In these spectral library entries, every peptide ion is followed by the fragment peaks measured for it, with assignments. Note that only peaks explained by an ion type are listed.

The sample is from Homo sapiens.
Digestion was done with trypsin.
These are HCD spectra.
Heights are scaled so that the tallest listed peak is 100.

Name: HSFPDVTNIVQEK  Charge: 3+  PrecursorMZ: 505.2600
110.072	37	imm. H
120.082	62	imm. F
129.103	68	y1-H2O
130.087	21	y1-NH3
147.114	23	y1
183.114	7	int VT-H2O
185.093	7	int PD-CO
200.141	9	int NI-CO
201.125	17	int VT
213.088	32	int PD
216.100	24	int TN
228.136	22	int NI
258.146	20	y2-H2O
276.158	19	y2
329.185	7	int TNI
372.169	18	b3
386.207	49	y3-H2O
387.189	50	y3-NH3
404.217	27	y3
503.287	100	y4
584.250	67	b5
683.325	8	b6
684.337	16	b12²⁺
730.413	32	y6
766.355	7	b7-H2O
How sure: highly likely, 90%

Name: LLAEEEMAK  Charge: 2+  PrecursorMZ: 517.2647
102.055	5	imm. E
129.102	27	y1-H2O
130.086	7	y1-NH3
147.112	13	y1
157.133	13	int LA-CO
173.092	13	int AE-CO
185.128	7	int LA
199.180	100	a2
201.087	8	int AE
201.121	5	y2-NH3
218.149	11	y2
227.175	32	b2
259.091	7	int EE
298.212	3	b3
330.129	5	int AEE
349.190	12	y3
388.132	3	int EEE
459.170	9	int AEEE
478.231	9	y4
607.274	14	y5
736.317	16	y6
807.353	93	y7
920.436	26	y8
How sure: almost certain, 99%